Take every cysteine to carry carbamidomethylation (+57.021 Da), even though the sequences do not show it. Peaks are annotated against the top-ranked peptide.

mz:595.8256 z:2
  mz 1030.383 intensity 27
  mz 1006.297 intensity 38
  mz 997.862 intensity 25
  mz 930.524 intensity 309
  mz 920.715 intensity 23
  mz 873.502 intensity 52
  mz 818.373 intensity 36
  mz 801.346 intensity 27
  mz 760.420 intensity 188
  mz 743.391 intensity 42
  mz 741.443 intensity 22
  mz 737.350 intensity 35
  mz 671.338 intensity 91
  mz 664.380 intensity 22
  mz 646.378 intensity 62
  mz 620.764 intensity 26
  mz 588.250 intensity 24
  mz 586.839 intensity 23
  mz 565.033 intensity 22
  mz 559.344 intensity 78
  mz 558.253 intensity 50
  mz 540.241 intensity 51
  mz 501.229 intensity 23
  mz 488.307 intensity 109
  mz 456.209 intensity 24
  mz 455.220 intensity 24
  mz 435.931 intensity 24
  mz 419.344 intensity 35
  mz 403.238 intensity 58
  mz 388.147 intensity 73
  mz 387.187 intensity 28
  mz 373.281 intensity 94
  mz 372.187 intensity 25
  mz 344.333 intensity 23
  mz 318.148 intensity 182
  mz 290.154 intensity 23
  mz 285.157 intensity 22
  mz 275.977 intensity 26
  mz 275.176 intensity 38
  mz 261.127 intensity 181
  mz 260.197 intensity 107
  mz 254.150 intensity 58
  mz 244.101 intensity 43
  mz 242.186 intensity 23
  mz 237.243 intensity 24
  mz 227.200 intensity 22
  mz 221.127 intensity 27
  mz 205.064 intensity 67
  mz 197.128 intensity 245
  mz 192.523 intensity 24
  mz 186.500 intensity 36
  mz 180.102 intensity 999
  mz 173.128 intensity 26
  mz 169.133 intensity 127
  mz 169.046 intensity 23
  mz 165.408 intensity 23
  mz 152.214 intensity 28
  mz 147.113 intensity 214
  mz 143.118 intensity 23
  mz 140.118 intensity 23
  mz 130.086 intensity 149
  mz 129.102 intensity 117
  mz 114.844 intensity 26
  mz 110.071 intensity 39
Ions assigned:
* 147.113 = y1 +K
* 260.197 = y2 +L
* 373.281 = y3 +L
* 488.307 = y4 +D
* 559.344 = y5 +A
* 646.378 = y6 +S
* 760.420 = y7 +N
* 873.502 = y8 +L
* 930.524 = y9 +G
* 261.127 = b2 +LM[Oxidation]
* 318.148 = b3 +G
* 818.373 = b8
* 129.102 = y1-H2O
* 130.086 = y1-NH3
* 242.186 = y2-H2O
* 743.391 = y7-NH3
* 197.128 = b2-CH4SO
* 254.150 = b3-CH4SO
* 801.346 = b8-NH3
* 290.154 = a3
* 285.157 = int GLN
* 372.187 = int GLNS
* 387.187 = int SADL
* 388.147 = int NSAD
Top hit: LM[Oxidation]GLNSADLLK (0.99)
Modified residues: oxidation on M2 | Molecular formula: C51H91N13O17S | Calculated monoisotopic mass: 1189.6377 Da | Mass error: -0.8 ppm | Order not shown by the fragments: L1-M2

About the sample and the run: organism=Homo sapiens. Recorded for this sample: clinical group: histologically normal; time: adult; material: heart; extract: basic reversed-phase peptide fractionation; method: basic reversed-phase fractionation, LTQ Orbitrap Elite; fraction: 15. Fragmented using HCD.